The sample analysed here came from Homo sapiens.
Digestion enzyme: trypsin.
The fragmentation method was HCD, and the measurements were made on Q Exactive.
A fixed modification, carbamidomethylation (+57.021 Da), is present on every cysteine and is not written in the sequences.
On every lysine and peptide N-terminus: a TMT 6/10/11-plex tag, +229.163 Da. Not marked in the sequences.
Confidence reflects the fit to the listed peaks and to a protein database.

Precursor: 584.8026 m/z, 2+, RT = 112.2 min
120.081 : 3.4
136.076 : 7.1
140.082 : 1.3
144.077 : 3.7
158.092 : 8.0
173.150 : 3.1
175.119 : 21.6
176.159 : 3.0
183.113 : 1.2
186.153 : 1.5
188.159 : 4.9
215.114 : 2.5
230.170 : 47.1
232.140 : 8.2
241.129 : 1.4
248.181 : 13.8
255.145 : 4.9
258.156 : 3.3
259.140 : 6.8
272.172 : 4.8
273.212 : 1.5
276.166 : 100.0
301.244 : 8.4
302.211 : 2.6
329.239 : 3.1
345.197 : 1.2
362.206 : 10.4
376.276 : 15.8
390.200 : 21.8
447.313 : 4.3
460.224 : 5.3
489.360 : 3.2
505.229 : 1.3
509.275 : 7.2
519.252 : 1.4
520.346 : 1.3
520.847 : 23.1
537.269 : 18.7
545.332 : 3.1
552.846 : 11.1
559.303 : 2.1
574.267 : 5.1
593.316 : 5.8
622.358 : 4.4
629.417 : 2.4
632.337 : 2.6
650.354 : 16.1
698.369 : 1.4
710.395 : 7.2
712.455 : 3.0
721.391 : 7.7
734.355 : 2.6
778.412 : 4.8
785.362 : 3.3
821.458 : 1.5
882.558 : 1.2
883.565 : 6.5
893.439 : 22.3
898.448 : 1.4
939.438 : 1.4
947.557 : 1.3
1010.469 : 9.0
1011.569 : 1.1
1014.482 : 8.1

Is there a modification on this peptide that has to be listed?
No modification to report.

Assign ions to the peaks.
175.119 [y1 +R]; 276.166 [y2 +T]; 519.252 [y5 +AGD]; 632.337 [y6 +L]; 390.200 [b1 +C]; 537.269 [b2 +F]; 650.354 [b3 +L]; 721.391 [b4 +A]; 778.412 [b5 +G]; 893.439 [b6 +D]; 158.092 [y1-NH3]; 258.156 [y2-H2O]; 259.140 [y2-NH3]; 362.206 [a1]; 509.275 [a2]; 622.358 [a3]; 120.081 [imm. F]; 230.170 [intact tag]

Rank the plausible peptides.
CFLAGDTR (confidence 99%)

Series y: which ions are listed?
y1, y2, y5 and y6.

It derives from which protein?
Eosinophil peroxidase (EPX, P11678), residues 370 to 377 (shared; other genes: 1).

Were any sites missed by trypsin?
No missed cleavages.